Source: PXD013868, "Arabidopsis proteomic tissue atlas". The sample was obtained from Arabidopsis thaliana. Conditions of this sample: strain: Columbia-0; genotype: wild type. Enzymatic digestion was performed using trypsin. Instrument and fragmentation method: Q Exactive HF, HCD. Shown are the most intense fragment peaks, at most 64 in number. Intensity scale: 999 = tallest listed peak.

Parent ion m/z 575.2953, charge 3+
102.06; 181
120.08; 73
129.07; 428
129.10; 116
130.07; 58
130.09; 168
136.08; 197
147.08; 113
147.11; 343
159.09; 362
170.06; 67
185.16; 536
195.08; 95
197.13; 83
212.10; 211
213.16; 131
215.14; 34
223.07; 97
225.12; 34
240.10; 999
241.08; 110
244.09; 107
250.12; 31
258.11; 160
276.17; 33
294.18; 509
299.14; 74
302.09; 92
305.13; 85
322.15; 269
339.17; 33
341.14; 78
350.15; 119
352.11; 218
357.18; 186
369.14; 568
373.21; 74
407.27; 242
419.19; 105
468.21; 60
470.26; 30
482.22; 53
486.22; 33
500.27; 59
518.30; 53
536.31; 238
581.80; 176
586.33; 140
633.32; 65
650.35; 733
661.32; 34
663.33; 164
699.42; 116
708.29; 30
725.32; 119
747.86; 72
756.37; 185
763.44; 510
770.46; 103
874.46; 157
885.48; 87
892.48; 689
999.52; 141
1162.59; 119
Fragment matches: y1 +K at 147.11 | y3 +PE at 373.21 | y5 +GR at 586.33 | y6 +L at 699.42 | y7 +A at 770.46 | y8 +N[+0.9840] at 885.48 | y9 +N at 999.52 | y9^2+ at 500.27 | y10 +Y at 1162.59 | y10^2+ at 581.80 | y11^2+ +Y at 663.33 | y12^2+ +W at 756.37 | b2 +LV at 213.16 | y1-18 at 129.10 | y1-17 at 130.09 | y12-17^2+ at 747.86 | a2 at 185.16 | internal N[+0.9840]ALG at 357.18 | imm. E at 102.06 | imm. Y at 136.08 | imm. W at 159.09
Suggested sequence: LVWYYNN[+0.9840]ALGRPEK
Certainty: 95%
Other candidates: n/a
Modified residues: deamidation on N7
Calculated mass: 1722.8730 Da
Precursor error: -5.1 ppm
Explained intensity: 32%
Backbone bonds with an ion: 10 of 13
Precursor neutral mass: 1722.864 Da